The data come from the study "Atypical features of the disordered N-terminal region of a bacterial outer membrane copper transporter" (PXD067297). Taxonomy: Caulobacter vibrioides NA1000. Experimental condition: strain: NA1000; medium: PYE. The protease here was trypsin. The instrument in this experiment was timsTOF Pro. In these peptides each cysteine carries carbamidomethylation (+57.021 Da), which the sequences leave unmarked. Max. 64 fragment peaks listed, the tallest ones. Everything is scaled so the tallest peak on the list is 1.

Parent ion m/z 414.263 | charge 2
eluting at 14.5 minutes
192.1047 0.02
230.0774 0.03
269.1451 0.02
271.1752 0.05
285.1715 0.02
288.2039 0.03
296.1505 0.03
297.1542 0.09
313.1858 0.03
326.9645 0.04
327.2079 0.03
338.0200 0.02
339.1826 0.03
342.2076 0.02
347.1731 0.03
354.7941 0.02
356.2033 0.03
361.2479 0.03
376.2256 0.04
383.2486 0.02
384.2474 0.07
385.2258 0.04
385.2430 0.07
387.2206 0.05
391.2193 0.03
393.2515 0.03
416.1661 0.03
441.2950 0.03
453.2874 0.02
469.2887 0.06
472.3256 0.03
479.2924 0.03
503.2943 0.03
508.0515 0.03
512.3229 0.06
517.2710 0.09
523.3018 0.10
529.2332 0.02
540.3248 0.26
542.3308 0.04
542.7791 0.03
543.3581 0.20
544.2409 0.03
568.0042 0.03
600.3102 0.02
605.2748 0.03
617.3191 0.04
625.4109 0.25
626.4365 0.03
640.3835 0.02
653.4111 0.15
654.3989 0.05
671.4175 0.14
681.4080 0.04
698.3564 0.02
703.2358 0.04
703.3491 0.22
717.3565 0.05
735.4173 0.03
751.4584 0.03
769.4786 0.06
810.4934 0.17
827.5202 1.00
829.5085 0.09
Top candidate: RQAIALR
Reliability: 99%
Modifications: none
Calculated monoisotopic mass: 826.5137 Da
Matched intensity: 56%
Bond coverage: 6 of 6
From protein: Uncharacterized protein (CCNA_02317, A0A0H3CA47)
Position in protein: 11-17
Stretches of unproven order: none
Peak labels: 271.1752 [y(2)-NH3] | 285.1715 [b(2)] | 288.2039 [y(2)] | 313.1858 [internal-QAI] | 327.2079 [b(6)++] | 339.1826 [b(3)-NH3] | 342.2076 [y(3)-NH3] | 356.2033 [b(3)] | 441.2950 [a(4)] | 469.2887 [b(4)] | 472.3256 [y(4)] | 523.3018 [b(5)-NH3] | 540.3248 [b(5)] | 543.3581 [y(5)] | 625.4109 [a(6)] | 653.4111 [b(6)] | 654.3989 [y(6)-NH3] | 671.4175 [y(6)] | 827.5202 [prec]